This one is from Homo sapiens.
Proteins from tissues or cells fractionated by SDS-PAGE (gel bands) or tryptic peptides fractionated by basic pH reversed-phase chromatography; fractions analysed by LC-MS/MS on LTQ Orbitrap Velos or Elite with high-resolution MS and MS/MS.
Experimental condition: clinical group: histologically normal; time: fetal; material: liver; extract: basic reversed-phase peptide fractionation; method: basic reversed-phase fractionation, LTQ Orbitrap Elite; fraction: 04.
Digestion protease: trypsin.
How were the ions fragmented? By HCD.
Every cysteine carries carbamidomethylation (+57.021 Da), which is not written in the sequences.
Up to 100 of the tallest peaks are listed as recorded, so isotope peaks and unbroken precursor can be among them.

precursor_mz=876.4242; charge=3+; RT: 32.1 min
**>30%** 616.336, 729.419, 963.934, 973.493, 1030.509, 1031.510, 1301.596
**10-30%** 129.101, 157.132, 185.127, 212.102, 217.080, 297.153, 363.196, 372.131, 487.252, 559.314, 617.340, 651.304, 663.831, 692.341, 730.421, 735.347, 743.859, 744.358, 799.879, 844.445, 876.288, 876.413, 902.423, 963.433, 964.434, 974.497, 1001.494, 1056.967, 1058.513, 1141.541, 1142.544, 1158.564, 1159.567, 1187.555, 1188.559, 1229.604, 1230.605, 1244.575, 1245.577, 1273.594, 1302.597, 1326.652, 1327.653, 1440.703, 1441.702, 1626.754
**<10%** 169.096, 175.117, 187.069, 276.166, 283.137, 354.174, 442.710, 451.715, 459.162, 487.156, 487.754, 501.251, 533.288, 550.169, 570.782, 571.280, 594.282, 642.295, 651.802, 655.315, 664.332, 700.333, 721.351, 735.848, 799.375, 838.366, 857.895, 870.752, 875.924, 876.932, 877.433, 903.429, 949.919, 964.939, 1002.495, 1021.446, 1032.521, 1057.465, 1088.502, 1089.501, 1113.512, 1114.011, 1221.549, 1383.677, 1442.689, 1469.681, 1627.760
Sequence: RKEGGSETGVGEGGPAQGEDLGPVSTR - very high
Chemical formula: C106H175N35O43; Monoisotopic mass: 2626.2583 Da; Explained intensity: 76%; Backbone bonds with an ion: 18 of 26; Protein's organism: Homo sapiens; Measured neutral mass: 2626.251 Da
Interpreted peaks:
internal-PA 169.10
y1 175.12
internal-EG 187.07
internal-GGP 212.10
internal-SE 217.08
y2 276.17
internal-GGPA 283.14
internal-PAQ 297.15
internal-GPAQ 354.17
y3 363.20
b9-H2O²⁺ 442.71
b9²⁺ 451.72
y9²⁺ 487.25
y9²⁺ iso1 487.75
b10²⁺ 501.25
y5 559.31
y11-H2O²⁺ 570.78
y11-H2O²⁺ iso1 571.28
b12²⁺ 594.28
y6 616.34
y6 iso1 617.34
b14-H2O²⁺ 642.30
b14²⁺ 651.30
b14²⁺ iso1 651.80
y13-NH3²⁺ 655.32
y13²⁺ 663.83
y13²⁺ iso1 664.33
y14²⁺ 692.34
y7 729.42
y7 iso1 730.42
b16²⁺ 735.35
b16²⁺ iso1 735.85
b7 744.36
b17²⁺ 799.38
b17²⁺ iso1 799.88
y8 844.45
prec-NH3³⁺ 870.75
b9 902.42
b9 iso1 903.43
b20²⁺ 949.92
y9 973.49
y9 iso1 974.50
b10 1001.49
b10 iso1 1002.50
y10 1030.51
y10 iso1 1031.51
y10 iso2 1032.52
b11 1058.51
y11-NH3 1141.54
y11-NH3 iso1 1142.54
y11 1158.56
a12 1159.57
b12 1187.56
b12 iso1 1188.56
y12 1229.60
y12 iso1 1230.61
b13 1244.58
b13 iso1 1245.58
a14 1273.59
b14 1301.60
b14 iso1 1302.60
y13 1326.65
y13 iso1 1327.65
y14 1383.68
y15 1440.70
y15 iso1 1441.70
b16 1469.68
y17 1626.75
y17 iso1 1627.76